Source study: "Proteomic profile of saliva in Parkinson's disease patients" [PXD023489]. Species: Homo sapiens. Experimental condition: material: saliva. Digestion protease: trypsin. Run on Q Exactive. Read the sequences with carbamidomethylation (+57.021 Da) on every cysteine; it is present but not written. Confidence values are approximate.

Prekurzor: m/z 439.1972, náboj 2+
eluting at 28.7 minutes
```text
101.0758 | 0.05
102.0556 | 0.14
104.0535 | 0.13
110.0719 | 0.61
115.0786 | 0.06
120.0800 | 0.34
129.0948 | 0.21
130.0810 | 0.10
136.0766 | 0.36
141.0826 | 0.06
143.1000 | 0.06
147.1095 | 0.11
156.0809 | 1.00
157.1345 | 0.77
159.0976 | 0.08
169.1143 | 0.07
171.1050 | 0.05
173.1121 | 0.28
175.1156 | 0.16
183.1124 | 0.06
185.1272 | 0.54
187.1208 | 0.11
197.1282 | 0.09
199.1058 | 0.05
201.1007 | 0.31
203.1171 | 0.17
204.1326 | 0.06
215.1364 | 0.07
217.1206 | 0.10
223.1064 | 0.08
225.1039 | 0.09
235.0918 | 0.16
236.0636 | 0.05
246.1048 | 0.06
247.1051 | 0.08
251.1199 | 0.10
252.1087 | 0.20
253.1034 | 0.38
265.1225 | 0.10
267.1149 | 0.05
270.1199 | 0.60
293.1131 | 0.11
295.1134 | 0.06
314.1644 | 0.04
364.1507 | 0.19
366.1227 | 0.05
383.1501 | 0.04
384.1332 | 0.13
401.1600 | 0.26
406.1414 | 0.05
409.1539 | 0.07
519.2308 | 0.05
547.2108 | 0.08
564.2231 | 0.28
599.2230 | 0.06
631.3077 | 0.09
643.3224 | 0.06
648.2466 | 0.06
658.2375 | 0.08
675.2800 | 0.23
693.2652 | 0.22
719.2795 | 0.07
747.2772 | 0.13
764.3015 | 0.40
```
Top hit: IAEYMNH (confidence 99%)
Modified residues: none; Monoisotopic mass: 876.3800 Da; Mass error: -0.2 ppm; Cleavages seen: 5 of 6; Neutral mass: 876.380 Da
Identified fragments: 270.12 -> y_2 | 401.16 -> y_3 | 564.22 -> y_4 | 693.27 -> y_5 | 764.30 -> y_6 | 185.13 -> b_2 | 252.11 -> y_2-H2O | 383.15 -> y_3-H2O | 384.13 -> y_3-NH3 | 747.28 -> y_6-NH3 | 157.13 -> a_2 | 267.11 -> int. YM-CO | 293.11 -> int. EY | 295.11 -> int. YM | 364.15 -> int. AEY | 409.15 -> int. YMN | 102.06 -> Imm-E | 104.05 -> Imm-M | 110.07 -> Imm-H | 136.08 -> Imm-Y